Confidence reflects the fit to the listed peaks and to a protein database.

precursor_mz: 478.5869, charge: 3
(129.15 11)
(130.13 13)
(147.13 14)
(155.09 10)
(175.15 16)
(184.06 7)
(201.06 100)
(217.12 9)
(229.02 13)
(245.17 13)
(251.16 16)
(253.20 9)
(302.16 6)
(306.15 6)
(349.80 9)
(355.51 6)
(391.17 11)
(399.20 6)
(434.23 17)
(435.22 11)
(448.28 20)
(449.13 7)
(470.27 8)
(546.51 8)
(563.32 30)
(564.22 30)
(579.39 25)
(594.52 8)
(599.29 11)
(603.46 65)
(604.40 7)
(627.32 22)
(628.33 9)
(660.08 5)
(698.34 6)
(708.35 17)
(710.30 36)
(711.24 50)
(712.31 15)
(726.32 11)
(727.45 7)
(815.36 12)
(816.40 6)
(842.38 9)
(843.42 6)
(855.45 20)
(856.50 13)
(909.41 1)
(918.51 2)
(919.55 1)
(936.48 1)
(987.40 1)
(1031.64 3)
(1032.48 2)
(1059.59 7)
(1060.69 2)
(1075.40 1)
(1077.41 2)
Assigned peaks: 129.15 [y(1)-H2O], 130.13 [y(1)-NH3], 147.13 [y(1)], 201.06 [a(2)], 229.02 [b(2)], 391.17 [y(3)], 448.28 [y(4)], 449.13 [y(4) 13C], 470.27 [a(4)], 579.39 [y(5)], 594.52 [y(10)-H2O²⁺], 603.46 [y(10)²⁺], 627.32 [b(5)], 628.33 [b(5) 13C], 660.08 [y(11)²⁺], 708.35 [y(6)], 726.32 [b(6)], 727.45 [b(6) 13C], 855.45 [b(7)], 856.50 [b(7) 13C], 936.48 [y(8)]
Peptide: DLIREVEMGPFK
Estimated confidence: 99%
Mods: none; Elemental formula: C64H104N16O19S; Error: +0.3 ppm; Explained intensity: 51%; Protein's organism: Homo sapiens; Neutral mass: 1432.739 Da

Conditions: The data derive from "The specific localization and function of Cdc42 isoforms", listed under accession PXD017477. Sample source (organism): Homo sapiens. GFP-Trap pull-down from transfected HEK cell lysates, on-bead trypsin/LysC digestion, C18 StageTip desalting; nanoLC C18 50 cm, 100 min gradient, Orbitrap Fusion with HCD and ion-trap MS/MS; Sequest HT/Proteome Discoverer search results (.msf). Conditions of this sample: strain: HEK; material: cell lysate; extract: GFP-Trap immunoprecipitation, on-bead trypsin/LysC digest; time: 2 days after transfection. The peptides result from digestion with trypsin. Instrument used: Orbitrap Fusion. Fragmentation used: HCD. The fragment scans are low resolution (about ±0.5 m/z).